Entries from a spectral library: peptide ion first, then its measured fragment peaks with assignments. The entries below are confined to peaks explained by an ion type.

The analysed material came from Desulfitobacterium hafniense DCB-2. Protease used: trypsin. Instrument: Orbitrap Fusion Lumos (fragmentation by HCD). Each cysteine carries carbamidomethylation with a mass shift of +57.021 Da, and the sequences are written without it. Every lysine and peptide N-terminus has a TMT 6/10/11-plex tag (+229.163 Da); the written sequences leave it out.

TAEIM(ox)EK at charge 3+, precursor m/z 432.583
102.055 | 4 = imm E; 230.171 | 35 = cleaved tag; 244.159 | 2 = y2-H2O(2+); 303.224 | 3 = a1; 331.219 | 15 = b1; 374.262 | 8 = a2; 376.278 | 39 = y1; 384.246 | 2 = b2-H2O;
402.257 | 37 = b2; 411.250 | 2 = parent-CH4SO(3+); 411.585 | 2 = parent-CH4SO(3+) 13C; 487.310 | 18 = y2-H2O; 503.305 | 27 = a3; 505.321 | 38 = y2; 513.290 | 2 = b3-H2O; 531.300 | 100 = b3;
588.358 | 16 = y3-CH4SO; 616.390 | 7 = a4; 626.374 | 5 = b4-H2O; 644.385 | 20 = b4; 652.357 | 4 = y3
Confidence: near certain, 99%

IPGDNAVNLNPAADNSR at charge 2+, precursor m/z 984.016
141.102 | 4 = int(PA-CO); 169.098 | 5 = int(PA); 175.119 | 12 = y1; 230.171 | 100 = cleaved tag; 245.126 | 3 = y2-NH3; 315.260 | 42 = a1; 343.255 | 29 = b1; 359.167 | 4 = y3-NH3;
376.195 | 25 = y3; 455.189 | 7 = int(PGDNA); 491.221 | 4 = y4; 554.258 | 7 = int(PGDNAV); 562.258 | 3 = y5; 612.358 | 5 = b4; 713.324 | 5 = y7-NH3; 730.350 | 14 = y7;
797.438 | 6 = b6; 844.394 | 5 = y8; 957.477 | 4 = y9; 1010.543 | 5 = b8; 1071.520 | 10 = y10; 1170.588 | 5 = y11; 1241.620 | 4 = y12; 1338.642 | 3 = y13-NH3;
1355.669 | 19 = y13; 1624.768 | 30 = y16
Confidence: near certain, 99%

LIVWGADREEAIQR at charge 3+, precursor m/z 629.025
112.087 | 10 = imm R-NH3; 157.134 | 11 = int(AI-CO); 158.093 | 15 = y1-NH3; 159.092 | 60 = imm W; 175.120 | 100 = y1; 185.129 | 14 = int(AI); 230.171 | 93 = cleaved tag; 286.153 | 24 = y2-NH3;
303.179 | 15 = y2; 315.261 | 39 = a1; 343.256 | 83 = b1; 416.263 | 12 = y3; 428.346 | 12 = a2; 442.735 | 10 = y7-NH3(2+); 451.248 | 58 = y7(2+); 456.341 | 84 = b2;
487.301 | 40 = y4; 555.410 | 83 = b3; 616.344 | 30 = y5; 665.831 | 12 = y11(2+); 699.885 | 44 = b10(2+); 700.387 | 45 = b10(2+) 13C; 715.366 | 17 = y12(2+); 727.377 | 10 = y6-H2O;
735.404 | 47 = b11(2+); 735.906 | 53 = b11(2+) 13C; 741.490 | 16 = b4; 745.387 | 38 = y6; 771.908 | 22 = y13(2+); 772.409 | 26 = y13(2+) 13C; 772.910 | 33 = y13(2+) 13C2; 791.948 | 18 = b12(2+);
798.511 | 29 = b5; 855.971 | 19 = b13(2+); 884.462 | 13 = y7-NH3; 984.575 | 18 = b7; 999.488 | 17 = y8-NH3; 1127.548 | 43 = y10-NH3; 1313.628 | 22 = y11-NH3; 1314.630 | 23 = y11-NH3 13C
Confidence: near certain, 99%

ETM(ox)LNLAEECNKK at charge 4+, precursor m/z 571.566
102.055 | 4 = imm E; 173.093 | 4 = int(AE-CO); 200.140 | 6 = int(LN-CO); 201.088 | 5 = int(AE); 228.135 | 15 = int(LN); 230.171 | 33 = cleaved tag; 359.214 | 12 = b1; 367.273 | 7 = y2(2+);
376.278 | 21 = y1; 424.294 | 17 = y3(2+); 432.268 | 4 = a2; 442.254 | 20 = b2-H2O; 460.263 | 42 = b2; 504.310 | 33 = y4(2+); 543.300 | 16 = b3-CH4SO; 559.826 | 8 = y5-H2O(2+);
568.831 | 44 = y5(2+); 589.287 | 5 = b3-H2O; 607.299 | 100 = b3; 624.347 | 16 = y6-H2O(2+); 633.353 | 86 = y6(2+); 656.385 | 7 = b4-CH4SO; 668.871 | 89 = y7(2+); 692.388 | 7 = a4;
720.383 | 33 = b4; 725.413 | 34 = y8(2+); 770.428 | 22 = b5-CH4SO; 782.435 | 8 = y9(2+); 806.432 | 5 = a5; 834.426 | 54 = b5; 947.510 | 5 = b6
Confidence: near certain, 99%

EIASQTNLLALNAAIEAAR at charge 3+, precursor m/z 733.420
157.134 | 11 = int(IA-CO); 158.093 | 11 = y1-NH3; 175.120 | 30 = y1; 185.129 | 9 = int(IA); 186.088 | 10 = int(NA); 198.088 | 11 = int(SQ-H2O); 200.140 | 7 = int(NL-CO); 216.099 | 24 = int(SQ);
228.136 | 11 = int(NL); 229.131 | 10 = y2-NH3; 230.171 | 8 = cleaved tag; 246.157 | 7 = y2; 257.126 | 11 = int(NAA); 299.173 | 15 = int(ALN); 300.168 | 7 = y3-NH3; 314.173 | 7 = int(AIE);
317.195 | 30 = y3; 359.215 | 26 = b1; 370.211 | 17 = int(ALNA); 444.305 | 7 = a2; 446.238 | 17 = y4; 472.300 | 46 = b2; 543.338 | 92 = b3; 559.323 | 19 = y5;
602.375 | 5 = a4; 612.359 | 26 = b4-H2O; 630.366 | 74 = b4; 701.398 | 34 = y7; 730.434 | 10 = a5; 740.418 | 17 = b5-H2O; 758.429 | 65 = b5; 798.415 | 9 = y8-NH3;
815.442 | 75 = y8; 841.467 | 31 = b6-H2O; 859.477 | 34 = b6; 911.500 | 6 = y9-NH3; 928.525 | 61 = y9; 945.526 | 11 = a7; 955.510 | 12 = b7-H2O; 973.521 | 96 = b7;
982.538 | 10 = y10-NH3; 999.563 | 100 = y10; 1058.610 | 6 = a8; 1086.605 | 28 = b8; 1095.623 | 6 = y11-NH3; 1112.648 | 48 = y11; 1225.731 | 6 = y12
Confidence: near certain, 99%